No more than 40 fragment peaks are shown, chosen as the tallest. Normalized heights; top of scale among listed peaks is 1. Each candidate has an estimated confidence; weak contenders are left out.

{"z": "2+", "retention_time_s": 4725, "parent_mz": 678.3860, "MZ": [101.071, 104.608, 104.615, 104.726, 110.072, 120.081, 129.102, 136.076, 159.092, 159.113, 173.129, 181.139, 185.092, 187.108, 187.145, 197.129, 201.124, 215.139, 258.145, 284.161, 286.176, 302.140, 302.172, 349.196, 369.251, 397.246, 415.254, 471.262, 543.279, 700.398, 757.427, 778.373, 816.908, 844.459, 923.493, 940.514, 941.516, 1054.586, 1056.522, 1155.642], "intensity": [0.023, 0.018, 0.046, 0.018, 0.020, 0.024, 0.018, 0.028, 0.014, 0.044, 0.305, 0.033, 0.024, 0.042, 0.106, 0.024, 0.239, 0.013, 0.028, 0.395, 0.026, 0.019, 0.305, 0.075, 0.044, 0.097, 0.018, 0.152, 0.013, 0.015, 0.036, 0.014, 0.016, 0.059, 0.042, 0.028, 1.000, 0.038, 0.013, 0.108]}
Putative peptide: TVTIPSGSTLAFR[+6.0201], secure, 99%
Elemental formula: C54[13C]6H100N16O19
Calculated mass: 1354.7552 Da
Precursor mass error: +1.7 ppm
Share of listed intensity explained: 86%
Bond coverage: 7 of 12
Protein match: Gasdermin-D (GSDMD, P57764)
Location: 205-217
Protein's organism: Homo sapiens
What each peak is: imm(F) 120.081, a2 173.129, y1 181.139, PS internal 185.092, TI-CO internal 187.145, TI-H2O internal 197.129, b2 201.124, TI internal 215.139, b3-H2O 284.161, TLA internal 286.176, b3 302.172, b4-H2O 397.246, b4 415.254, y9 2+ 471.262, PSGSTL internal 543.279, y6 700.398, y7 757.427, y8 844.459, y9-H2O 923.493, y9 941.516, y10 1054.586, y11 1155.642

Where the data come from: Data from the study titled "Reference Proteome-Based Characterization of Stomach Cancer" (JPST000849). The sample was prepared from Homo sapiens. Sample details: strain: SNU-1; material: cells; health: stomach cancer; fraction: fraction 7. Digested with trypsin. These are HCD spectra acquired on Q Exactive.